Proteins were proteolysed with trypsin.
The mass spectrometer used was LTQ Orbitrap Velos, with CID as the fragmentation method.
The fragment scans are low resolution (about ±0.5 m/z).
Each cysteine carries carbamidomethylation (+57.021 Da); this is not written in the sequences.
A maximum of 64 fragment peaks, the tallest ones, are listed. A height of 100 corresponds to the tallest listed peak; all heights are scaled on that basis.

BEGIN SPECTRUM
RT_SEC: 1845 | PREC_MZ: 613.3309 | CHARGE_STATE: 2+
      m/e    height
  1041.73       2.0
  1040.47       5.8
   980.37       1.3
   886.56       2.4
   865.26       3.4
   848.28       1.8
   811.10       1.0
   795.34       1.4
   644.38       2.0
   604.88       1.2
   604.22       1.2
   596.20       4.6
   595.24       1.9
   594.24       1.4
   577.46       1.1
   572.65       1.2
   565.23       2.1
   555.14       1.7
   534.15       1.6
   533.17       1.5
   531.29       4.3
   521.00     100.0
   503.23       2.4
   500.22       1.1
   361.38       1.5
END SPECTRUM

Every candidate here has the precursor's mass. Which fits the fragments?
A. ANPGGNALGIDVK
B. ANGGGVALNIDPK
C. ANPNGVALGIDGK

Selected: A, ANPGGNALGIDVK. The number of matched b and y ions is 9 for A, 3 for B and 3 for C.

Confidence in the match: firm
Peak assignments: 521.00: y11^2+, 1040.47: y11, 531.29: y5, 865.26: b10, 886.56: y9, 565.23: b7-NH3, 644.38: y6